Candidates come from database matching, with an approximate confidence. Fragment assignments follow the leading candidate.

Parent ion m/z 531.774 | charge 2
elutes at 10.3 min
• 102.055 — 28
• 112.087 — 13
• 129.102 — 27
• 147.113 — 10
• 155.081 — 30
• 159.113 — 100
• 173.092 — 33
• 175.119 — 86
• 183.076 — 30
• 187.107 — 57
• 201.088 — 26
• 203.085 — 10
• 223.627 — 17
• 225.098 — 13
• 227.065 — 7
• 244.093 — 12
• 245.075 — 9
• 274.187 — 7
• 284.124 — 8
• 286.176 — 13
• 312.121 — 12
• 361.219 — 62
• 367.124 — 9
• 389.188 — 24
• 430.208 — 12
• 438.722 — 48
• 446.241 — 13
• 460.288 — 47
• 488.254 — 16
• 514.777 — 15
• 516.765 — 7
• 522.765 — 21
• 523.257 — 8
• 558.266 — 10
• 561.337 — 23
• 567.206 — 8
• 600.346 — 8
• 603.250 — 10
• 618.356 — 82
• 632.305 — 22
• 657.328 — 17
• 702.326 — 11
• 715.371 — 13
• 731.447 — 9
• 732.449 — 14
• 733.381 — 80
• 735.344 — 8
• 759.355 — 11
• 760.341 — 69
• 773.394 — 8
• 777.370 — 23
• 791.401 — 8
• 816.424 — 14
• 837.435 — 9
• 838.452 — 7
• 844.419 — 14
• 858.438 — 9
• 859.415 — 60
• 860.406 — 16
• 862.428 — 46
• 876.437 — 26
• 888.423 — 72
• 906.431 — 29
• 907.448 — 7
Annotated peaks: {"102.055": "imm E", "112.087": "imm R-NH3", "159.113": "a2", "175.119": "y1", "187.107": "b2", "203.085": "internal-VC", "286.176": "b3", "389.188": "b4", "430.208": "y7-NH3^2+", "438.722": "y7^2+", "488.254": "b5", "522.765": "precursor-H2O^2+", "523.257": "precursor-NH3^2+", "558.266": "y4-NH3", "657.328": "y5-NH3", "759.355": "y6-H2O", "760.341": "y6-NH3", "773.394": "b7", "777.370": "y6", "859.415": "y7-NH3", "876.437": "y7", "888.423": "b8"}
Interpretation: SVVCVERDR
Match confidence: 99%
Elemental formula: C42H75N15O15S | Monoisotopic mass: 1061.5288 Da | Matched intensity: 47% | Bond coverage: 6 of 8 | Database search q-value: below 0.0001 | Protein: Dihydrolipoyl dehydrogenase (Amuc_1689, B2UM63) | Species: Akkermansia muciniphila

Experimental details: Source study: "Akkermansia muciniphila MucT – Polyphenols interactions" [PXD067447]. Species of origin: Akkermansia muciniphila ATCC BAA-835. Recorded for this sample: strain: MucT (ATCC BAA-835); material: cells; medium: basal medium; treatment: vehicle control; time: 21 h. Enzyme: trypsin. Acquisition details: instrument Orbitrap Exploris 480, fragmentation HCD.